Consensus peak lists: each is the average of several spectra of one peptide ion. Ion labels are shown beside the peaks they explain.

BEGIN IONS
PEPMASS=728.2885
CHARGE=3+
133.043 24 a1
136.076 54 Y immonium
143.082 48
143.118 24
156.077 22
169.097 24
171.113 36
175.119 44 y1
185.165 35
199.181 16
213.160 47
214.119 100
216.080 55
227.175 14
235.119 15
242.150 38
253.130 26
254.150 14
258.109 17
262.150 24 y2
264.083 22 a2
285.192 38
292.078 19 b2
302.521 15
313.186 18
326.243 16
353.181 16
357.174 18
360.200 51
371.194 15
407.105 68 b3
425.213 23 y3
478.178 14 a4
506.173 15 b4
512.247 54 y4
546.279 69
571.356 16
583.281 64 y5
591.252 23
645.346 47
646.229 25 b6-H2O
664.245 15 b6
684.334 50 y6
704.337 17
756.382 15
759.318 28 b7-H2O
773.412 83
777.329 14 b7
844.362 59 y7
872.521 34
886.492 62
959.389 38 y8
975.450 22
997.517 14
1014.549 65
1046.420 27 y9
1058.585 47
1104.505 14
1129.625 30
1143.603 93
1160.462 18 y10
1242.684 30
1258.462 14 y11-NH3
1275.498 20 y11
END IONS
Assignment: C[Carbamidomethyl]MDVGTIMDNSDC[Carbamidomethyl]TASYSR
Estimated confidence: 0.99
Modifications: carbamidomethylation on C1 and carbamidomethylation on C13; Molecular formula: C84H135N25O35S4; Calculated mass: 2181.8435 Da; Explained intensity: 34%; Protein match: UPF0381 protein YfcZ (yfcZ, P0AD33); Location: 14-32; Residues whose order the peaks leave open: C1-M2, G5-T6

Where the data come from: Organism: Escherichia coli. The spectra were recorded with HCD fragmentation.